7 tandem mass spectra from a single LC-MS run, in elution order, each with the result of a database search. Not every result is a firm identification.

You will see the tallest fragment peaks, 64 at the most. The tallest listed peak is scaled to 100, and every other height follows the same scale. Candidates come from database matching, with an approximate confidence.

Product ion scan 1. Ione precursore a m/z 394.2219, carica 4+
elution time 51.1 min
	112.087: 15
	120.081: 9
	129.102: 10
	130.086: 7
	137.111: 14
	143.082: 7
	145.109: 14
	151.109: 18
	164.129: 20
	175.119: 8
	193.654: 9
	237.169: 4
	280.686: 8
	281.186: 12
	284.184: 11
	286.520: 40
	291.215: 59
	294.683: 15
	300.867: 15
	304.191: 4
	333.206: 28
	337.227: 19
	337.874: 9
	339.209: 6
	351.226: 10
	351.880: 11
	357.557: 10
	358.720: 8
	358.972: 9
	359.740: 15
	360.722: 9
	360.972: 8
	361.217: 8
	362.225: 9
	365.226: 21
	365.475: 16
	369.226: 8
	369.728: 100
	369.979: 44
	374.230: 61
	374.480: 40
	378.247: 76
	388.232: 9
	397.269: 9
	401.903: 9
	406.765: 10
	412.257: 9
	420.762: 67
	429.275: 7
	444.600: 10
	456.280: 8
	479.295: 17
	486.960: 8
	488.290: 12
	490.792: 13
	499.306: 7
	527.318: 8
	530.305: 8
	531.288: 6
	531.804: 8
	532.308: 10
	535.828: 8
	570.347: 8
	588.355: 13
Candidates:
#1 (+144.10)-RLSSLRAS(+79.97)TSK(+144.10) (98%)
Fragment assignments: imm(R-NH3) at 112.087, cleaved tag at 145.109, b_1++ at 151.109, b_6+++ at 286.520, y_1 at 291.215, b_4++ at 294.683, b_5++ at 351.226, y_2-NH3 at 361.217, precursor-H3PO4++++ at 369.728, precursor-H3PO4++++ M+1 at 369.979, y_2 at 378.247, y_6-H3PO4++ at 388.232, b_2-NH3 at 397.269, b_6-NH3++ at 420.762, b_6++ at 429.275, b_7-NH3++ at 456.280, y_3 at 479.295, y_8-H3PO4++ at 488.290, b_8-H3PO4++ at 499.306, y_9-H3PO4++ at 531.804, y_9-H3PO4++ M+1 at 532.308, b_4-H2O at 570.347, b_4 at 588.355

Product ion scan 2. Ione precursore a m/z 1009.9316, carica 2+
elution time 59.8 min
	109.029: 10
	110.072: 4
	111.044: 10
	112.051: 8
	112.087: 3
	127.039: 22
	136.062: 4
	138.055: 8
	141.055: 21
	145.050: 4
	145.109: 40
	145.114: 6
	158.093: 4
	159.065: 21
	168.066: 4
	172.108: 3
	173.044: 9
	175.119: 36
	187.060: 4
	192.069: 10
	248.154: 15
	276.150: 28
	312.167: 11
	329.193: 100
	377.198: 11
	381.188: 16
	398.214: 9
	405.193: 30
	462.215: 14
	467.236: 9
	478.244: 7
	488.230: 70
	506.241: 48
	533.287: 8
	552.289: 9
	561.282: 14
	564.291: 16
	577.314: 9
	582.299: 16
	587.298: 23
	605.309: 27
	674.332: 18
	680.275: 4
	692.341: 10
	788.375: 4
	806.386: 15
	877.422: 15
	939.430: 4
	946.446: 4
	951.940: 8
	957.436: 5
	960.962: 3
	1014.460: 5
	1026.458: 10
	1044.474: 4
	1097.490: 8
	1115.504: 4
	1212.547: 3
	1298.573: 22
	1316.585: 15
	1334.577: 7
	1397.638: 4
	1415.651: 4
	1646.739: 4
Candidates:
#1 (+144.10)-METVSNASSSSNPSS(+79.97)PGR (98%)
Fragment assignments: imm(R-NH3) at 112.087, cleaved tag at 145.109, y_1-NH3 at 158.093, y_1 at 175.119, a_1 at 248.154, b_1 at 276.150, y_3-NH3 at 312.167, y_3 at 329.193, a_2 at 377.198, y_4-H3PO4 at 398.214, b_2 at 405.193, a_3 at 478.244, b_3-H2O at 488.230, b_3 at 506.241, a_4 at 577.314, y_6-H3PO4 at 582.299, b_4-H2O at 587.298, b_4 at 605.309, b_5-H2O at 674.332, y_6 at 680.275, b_5 at 692.341, b_6-H2O at 788.375, b_6 at 806.386, b_7 at 877.422, b_8-H2O at 946.446, y_10-H3PO4 at 957.436, y_11-H3PO4 at 1044.474, y_12-H3PO4 at 1115.504, y_14-H3PO4 at 1316.585, y_15-H3PO4 at 1415.651

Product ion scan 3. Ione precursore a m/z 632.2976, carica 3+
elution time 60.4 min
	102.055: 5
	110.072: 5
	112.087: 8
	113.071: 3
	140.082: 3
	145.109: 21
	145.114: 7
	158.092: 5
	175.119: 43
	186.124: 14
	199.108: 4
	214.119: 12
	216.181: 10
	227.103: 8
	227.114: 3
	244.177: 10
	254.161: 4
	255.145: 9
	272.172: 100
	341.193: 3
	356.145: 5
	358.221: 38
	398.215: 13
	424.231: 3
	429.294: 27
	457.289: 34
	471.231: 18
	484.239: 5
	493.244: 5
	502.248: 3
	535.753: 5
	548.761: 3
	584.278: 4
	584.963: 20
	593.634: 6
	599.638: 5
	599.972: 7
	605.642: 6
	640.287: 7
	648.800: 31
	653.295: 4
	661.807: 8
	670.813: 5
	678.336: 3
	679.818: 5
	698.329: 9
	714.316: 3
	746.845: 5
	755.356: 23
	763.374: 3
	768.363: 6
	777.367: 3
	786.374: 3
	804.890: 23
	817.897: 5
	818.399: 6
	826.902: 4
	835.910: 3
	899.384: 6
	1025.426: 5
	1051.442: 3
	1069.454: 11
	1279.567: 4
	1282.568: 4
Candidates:
#1 (+144.10)-VNVPEESRNGETS(+79.97)PR (98%)
Fragment assignments: imm(E) at 102.055, imm(R-NH3) at 112.087, cleaved tag at 145.109, y_1-NH3 at 158.092, y_1 at 175.119, internal-NV-CO at 186.124, internal-PE-CO at 199.108, internal-NV at 214.119, a_1 at 216.181, internal-PE at 227.103, b_1 at 244.177, y_2-H2O at 254.161, y_2-NH3 at 255.145, y_2 at 272.172, b_2-NH3 at 341.193, internal-PEE at 356.145, b_2 at 358.221, a_3 at 429.294, b_3 at 457.289, y_9-H3PO4++ at 493.244, precursor-H3PO4+++ at 599.638, precursor-H3PO4+++ M+1 at 599.972, y_12-H3PO4++ at 670.813, b_11++ at 678.336, b_13-H3PO4++ at 763.374, y_14-H3PO4++ at 777.367

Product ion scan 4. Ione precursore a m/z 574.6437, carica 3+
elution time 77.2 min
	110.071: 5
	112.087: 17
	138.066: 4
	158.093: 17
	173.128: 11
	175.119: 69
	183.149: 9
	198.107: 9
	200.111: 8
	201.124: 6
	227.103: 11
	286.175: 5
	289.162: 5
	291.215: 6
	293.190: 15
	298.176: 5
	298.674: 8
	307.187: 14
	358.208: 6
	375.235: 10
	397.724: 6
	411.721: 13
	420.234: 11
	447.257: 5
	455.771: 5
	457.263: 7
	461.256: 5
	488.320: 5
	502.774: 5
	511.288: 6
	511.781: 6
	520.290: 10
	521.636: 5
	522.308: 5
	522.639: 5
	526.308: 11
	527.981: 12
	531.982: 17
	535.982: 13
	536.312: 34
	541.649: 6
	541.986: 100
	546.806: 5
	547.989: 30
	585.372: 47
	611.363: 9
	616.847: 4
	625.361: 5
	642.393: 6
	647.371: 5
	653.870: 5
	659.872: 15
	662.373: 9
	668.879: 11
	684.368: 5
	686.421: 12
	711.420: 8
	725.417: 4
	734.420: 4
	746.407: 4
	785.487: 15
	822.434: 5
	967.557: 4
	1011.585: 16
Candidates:
#1 (+144.10)-RSS(+79.97)RPEVTPISLR (55%)
#2 (+144.10)-RS(+79.97)SRPEVTPISLR (45%)
Fragment assignments, assuming the first: imm(R-NH3) at 112.087, y_1-NH3 at 158.093, internal-VT-CO at 173.128, y_1 at 175.119, internal-VT at 201.124, internal-PE at 227.103, y_5++ at 293.190, internal-VTP at 298.176, b_4-H3PO4++ at 307.187, y_3-NH3 at 358.208, y_3 at 375.235, b_6-H3PO4++ at 420.234, b_3-H3PO4 at 457.263, y_4 at 488.320, b_8-H3PO4++ at 520.290, precursor-H3PO4+++ at 541.986, y_5 at 585.372, b_10-H3PO4++ at 625.361, y_12-H3PO4++ at 662.373, b_11-H3PO4++ at 668.879, y_6 at 686.421, b_12-H3PO4++ at 725.417, y_7 at 785.487, y_9 at 1011.585

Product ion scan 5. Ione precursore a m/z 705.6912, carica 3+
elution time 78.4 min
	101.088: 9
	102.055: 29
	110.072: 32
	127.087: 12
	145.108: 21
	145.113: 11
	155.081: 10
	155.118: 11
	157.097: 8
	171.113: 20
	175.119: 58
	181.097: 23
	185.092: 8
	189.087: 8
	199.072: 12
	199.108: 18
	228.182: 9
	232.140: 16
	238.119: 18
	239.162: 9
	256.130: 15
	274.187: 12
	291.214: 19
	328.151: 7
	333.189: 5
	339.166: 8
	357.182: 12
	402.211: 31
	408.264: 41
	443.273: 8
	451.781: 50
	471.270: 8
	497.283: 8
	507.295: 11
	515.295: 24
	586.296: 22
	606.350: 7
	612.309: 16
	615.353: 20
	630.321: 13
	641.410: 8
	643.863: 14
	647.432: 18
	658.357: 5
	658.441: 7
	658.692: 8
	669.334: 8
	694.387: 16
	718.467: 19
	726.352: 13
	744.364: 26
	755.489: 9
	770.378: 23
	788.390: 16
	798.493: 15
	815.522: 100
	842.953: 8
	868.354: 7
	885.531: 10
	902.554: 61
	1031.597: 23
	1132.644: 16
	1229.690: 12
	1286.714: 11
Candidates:
#1 (+144.10)-STS(+79.97)IDTGPTESPASLK(+144.10)R (98%)
Fragment assignments: imm(E) at 102.055, internal-GP-CO at 127.087, cleaved tag at 145.108, internal-GP at 155.081, internal-SP-CO at 157.097, internal-PT-CO at 171.113, y_1 at 175.119, internal-PT-H2O at 181.097, internal-SP at 185.092, internal-PT at 199.108, b_1 at 232.140, internal-TGP-H2O at 238.119, internal-TGP at 256.130, internal-PTE at 328.151, b_2 at 333.189, b_3-H3PO4 at 402.211, y_6++ at 408.264, y_7++ at 451.781, y_8-H2O++ at 507.295, b_4-H3PO4 at 515.295, y_10-H2O++ at 606.350, y_10++ at 615.353, b_5-H3PO4 at 630.321, internal-PASLK(+144.10) at 641.410, y_11++ at 643.863, y_4 at 647.432, y_12++ at 694.387, y_5 at 718.467, b_7-H3PO4 at 788.390, y_6-NH3 at 798.493, y_6 at 815.522, y_15-H3PO4++ at 842.953, b_7-H2O at 868.354, y_7-NH3 at 885.531, y_7 at 902.554, y_8 at 1031.597, y_9 at 1132.644, y_10 at 1229.690, y_11 at 1286.714

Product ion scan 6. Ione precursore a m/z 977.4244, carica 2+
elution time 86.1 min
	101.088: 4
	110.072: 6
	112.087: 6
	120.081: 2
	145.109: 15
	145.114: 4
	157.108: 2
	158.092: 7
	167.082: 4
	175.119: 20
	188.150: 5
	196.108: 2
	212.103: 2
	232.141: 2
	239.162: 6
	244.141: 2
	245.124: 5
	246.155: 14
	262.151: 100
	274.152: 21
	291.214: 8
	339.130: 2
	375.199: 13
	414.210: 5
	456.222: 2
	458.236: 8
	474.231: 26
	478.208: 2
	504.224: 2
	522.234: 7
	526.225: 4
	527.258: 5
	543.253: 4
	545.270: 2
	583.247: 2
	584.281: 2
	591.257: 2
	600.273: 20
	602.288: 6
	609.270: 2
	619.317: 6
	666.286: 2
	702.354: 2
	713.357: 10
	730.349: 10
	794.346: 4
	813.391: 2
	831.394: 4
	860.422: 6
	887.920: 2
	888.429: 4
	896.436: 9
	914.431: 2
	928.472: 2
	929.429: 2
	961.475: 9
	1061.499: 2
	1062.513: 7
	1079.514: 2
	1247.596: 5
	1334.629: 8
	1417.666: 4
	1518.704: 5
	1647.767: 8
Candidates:
#1 (+144.10)-ETM(+15.99)SGQTTFLGS(+79.97)PDSR (99%)
Fragment assignments: imm(R-NH3) at 112.087, imm(F) at 120.081, cleaved tag at 145.109, y_1-H2O at 157.108, y_1-NH3 at 158.092, y_1 at 175.119, y_2-H2O at 244.141, y_2-NH3 at 245.124, a_1 at 246.155, y_2 at 262.151, b_1 at 274.152, b_2 at 375.199, y_4-H2O at 456.222, b_3-CH4SO at 458.236, y_4 at 474.231, b_3-H2O at 504.224, b_3 at 522.234, y_5-H3PO4 at 543.253, b_4-CH4SO at 545.270, b_4-H2O at 591.257, y_6-H3PO4 at 600.273, b_5-CH4SO at 602.288, b_4 at 609.270, b_5 at 666.286, y_7-H3PO4 at 713.357, b_6-CH4SO at 730.349, b_6 at 794.346, b_7-CH4SO at 831.394, y_8-H3PO4 at 860.422, y_9-H3PO4 at 961.475, y_10-H3PO4 at 1062.513, b_9-CH4SO at 1079.514, y_12-H3PO4 at 1247.596, y_13-H3PO4 at 1334.629

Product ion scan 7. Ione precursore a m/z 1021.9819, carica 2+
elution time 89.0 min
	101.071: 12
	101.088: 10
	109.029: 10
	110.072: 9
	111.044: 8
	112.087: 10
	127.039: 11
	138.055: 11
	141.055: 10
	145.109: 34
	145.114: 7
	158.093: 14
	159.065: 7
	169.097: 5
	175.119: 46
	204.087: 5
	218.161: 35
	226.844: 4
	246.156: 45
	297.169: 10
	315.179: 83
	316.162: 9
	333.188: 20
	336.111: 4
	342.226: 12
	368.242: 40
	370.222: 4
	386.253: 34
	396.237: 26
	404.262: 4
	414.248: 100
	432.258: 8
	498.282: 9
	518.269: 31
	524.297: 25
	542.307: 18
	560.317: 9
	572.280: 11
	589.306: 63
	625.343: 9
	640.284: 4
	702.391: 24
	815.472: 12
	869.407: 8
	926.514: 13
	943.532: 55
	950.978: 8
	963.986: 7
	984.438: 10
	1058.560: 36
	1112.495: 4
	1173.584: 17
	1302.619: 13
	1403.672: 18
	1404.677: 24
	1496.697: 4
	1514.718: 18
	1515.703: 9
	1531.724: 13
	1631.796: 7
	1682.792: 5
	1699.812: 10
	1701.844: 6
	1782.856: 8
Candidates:
#1 (+144.10)-TS(+79.97)VQTEDDQLIAGQSAR (75%)
#2 (+144.10)-T(+79.97)SVQTEDDQLIAGQSAR (25%)
Fragment assignments, assuming the first: imm(Q) at 101.071, imm(R-NH3) at 112.087, cleaved tag at 145.109, y_1-NH3 at 158.093, y_1 at 175.119, a_1 at 218.161, b_1 at 246.156, b_2-H3PO4 at 315.179, y_3-NH3 at 316.162, y_3 at 333.188, b_3-H3PO4 at 414.248, y_5 at 518.269, b_4-H3PO4 at 542.307, y_6-NH3 at 572.280, y_6 at 589.306, b_4 at 640.284, y_7 at 702.391, y_8 at 815.472, y_9-NH3 at 926.514, y_9 at 943.532, y_10 at 1058.560, y_11 at 1173.584, y_12 at 1302.619, y_13 at 1403.672, y_13 M+1 at 1404.677, y_14-NH3 at 1514.718, y_14 at 1531.724, b_15-H3PO4 at 1699.812

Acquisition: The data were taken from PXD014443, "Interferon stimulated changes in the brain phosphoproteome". Material from Mus musculus was analysed. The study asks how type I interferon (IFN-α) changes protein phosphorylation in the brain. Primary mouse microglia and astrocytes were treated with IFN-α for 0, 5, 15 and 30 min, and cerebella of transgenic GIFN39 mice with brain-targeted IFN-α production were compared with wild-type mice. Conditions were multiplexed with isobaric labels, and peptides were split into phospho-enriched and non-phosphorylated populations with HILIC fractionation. Recorded for this sample: material: primary astrocytes; extract: singly phosphorylated peptides; fraction: 2. Digestion of the proteins employed trypsin. Run on Q Exactive.